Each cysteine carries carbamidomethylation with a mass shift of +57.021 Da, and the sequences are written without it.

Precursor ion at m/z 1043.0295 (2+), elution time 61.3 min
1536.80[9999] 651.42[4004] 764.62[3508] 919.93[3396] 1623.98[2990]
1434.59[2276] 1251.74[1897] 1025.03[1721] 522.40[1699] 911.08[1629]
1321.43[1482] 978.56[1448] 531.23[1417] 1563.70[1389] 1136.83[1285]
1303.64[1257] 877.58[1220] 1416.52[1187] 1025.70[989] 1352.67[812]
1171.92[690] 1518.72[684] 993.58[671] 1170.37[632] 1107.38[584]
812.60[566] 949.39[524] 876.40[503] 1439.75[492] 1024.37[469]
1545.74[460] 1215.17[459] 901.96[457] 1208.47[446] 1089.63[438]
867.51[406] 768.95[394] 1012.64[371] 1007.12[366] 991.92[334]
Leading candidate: VFSQSPSTDSATLIESFLR (confidence 0.99)
Mods: none; Chemical formula: C92H145N23O32; Explained intensity: 86%; Bond coverage: 14 of 18; Order not shown by the fragments: S10-A11, S16-R19
Ions assigned: 522.40 -> y4 | 531.23 -> b5-18 | 651.42 -> y5 | 764.62 -> y6 | 768.95 -> y14^2 | 812.60 -> y15^2 | 867.51 -> y16-18^2 | 876.40 -> y16^2 | 877.58 -> y7 | 911.08 -> y17-18^2 | 919.93 -> y17^2 | 949.39 -> b9 | 978.56 -> y8 | 993.58 -> y18^2 | 1089.63 -> b11-18 | 1107.38 -> b11 | 1136.83 -> y10 | 1208.47 -> b12 | 1251.74 -> y11 | 1303.64 -> b13-18 | 1321.43 -> b13 | 1352.67 -> y12 | 1434.59 -> b14 | 1439.75 -> y13 | 1518.72 -> y14-18 | 1536.80 -> y14 | 1545.74 -> b15-18 | 1563.70 -> b15 | 1623.98 -> y15

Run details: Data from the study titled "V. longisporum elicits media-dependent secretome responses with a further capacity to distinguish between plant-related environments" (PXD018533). The sample derives from Verticillium longisporum. Sample details: strain: Vl43; material: culture supernatant (exoproteome); medium: simulated xylem medium; time: 4 days in test medium after 4 days pre-culture. The proteins were cleaved with trypsin. Instrument = LTQ Orbitrap Velos; fragmentation = CID. Fragment tolerance: 0.5 m/z.